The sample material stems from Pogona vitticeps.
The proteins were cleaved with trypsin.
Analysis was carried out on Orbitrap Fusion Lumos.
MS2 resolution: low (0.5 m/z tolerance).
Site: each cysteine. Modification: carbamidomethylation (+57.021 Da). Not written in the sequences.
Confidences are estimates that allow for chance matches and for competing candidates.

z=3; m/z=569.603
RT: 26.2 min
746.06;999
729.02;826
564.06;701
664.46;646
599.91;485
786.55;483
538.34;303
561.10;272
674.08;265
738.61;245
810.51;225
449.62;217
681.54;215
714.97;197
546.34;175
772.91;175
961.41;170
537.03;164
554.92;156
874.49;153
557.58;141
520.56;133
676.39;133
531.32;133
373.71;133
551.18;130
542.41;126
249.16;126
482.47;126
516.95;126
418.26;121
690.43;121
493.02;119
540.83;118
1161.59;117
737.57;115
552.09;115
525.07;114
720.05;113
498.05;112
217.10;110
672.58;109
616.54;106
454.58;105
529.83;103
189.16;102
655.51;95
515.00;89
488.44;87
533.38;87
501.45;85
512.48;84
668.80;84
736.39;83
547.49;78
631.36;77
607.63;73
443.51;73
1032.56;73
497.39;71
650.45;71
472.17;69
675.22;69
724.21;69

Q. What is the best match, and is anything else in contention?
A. SEEQRTTEAEKNER - very strong, 99%

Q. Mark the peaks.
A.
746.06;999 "y12++"
729.02;826 "n/a"
564.06;701 "n/a"
664.46;646 "n/a"
599.91;485 "n/a"
786.55;483 "n/a"
538.34;303 "n/a"
561.10;272 "n/a"
674.08;265 "n/a"
738.61;245 "n/a"
810.51;225 "y13++"
449.62;217 "n/a"
681.54;215 "y11++"
714.97;197 "n/a"
546.34;175 "y4"
772.91;175 "n/a"
961.41;170 "b8"
537.03;164 "n/a"
554.92;156 "n/a"
874.49;153 "n/a"
557.58;141 "n/a"
520.56;133 "n/a"
676.39;133 "n/a"
531.32;133 "n/a"
373.71;133 "y6++"
551.18;130 "n/a"
542.41;126 "n/a"
249.16;126 "n/a"
482.47;126 "n/a"
516.95;126 "b9++"
418.26;121 "y3"
690.43;121 "n/a"
493.02;119 "n/a"
540.83;118 "y13+++"
1161.59;117 "b10"
737.57;115 "n/a"
552.09;115 "n/a"
525.07;114 "n/a"
720.05;113 "n/a"
498.05;112 "n/a"
217.10;110 "b2"
672.58;109 "n/a"
616.54;106 "n/a"
454.58;105 "n/a"
529.83;103 "n/a"
189.16;102 "a2"
655.51;95 "n/a"
515.00;89 "n/a"
488.44;87 "n/a"
533.38;87 "n/a"
501.45;85 "n/a"
512.48;84 "n/a"
668.80;84 "n/a"
736.39;83 "n/a"
547.49;78 "y4 isotope"
631.36;77 "n/a"
607.63;73 "n/a"
443.51;73 "n/a"
1032.56;73 "b9"
497.39;71 "n/a"
650.45;71 "n/a"
472.17;69 "b8-H2O++"
675.22;69 "n/a"
724.21;69 "n/a"

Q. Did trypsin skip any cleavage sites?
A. Yes, 2; the enzyme did not cut after R5 and K11.

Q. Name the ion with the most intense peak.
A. m/z 746.06: y12++, the last 12 residues (EQRTTEAEKNER), charge 2+.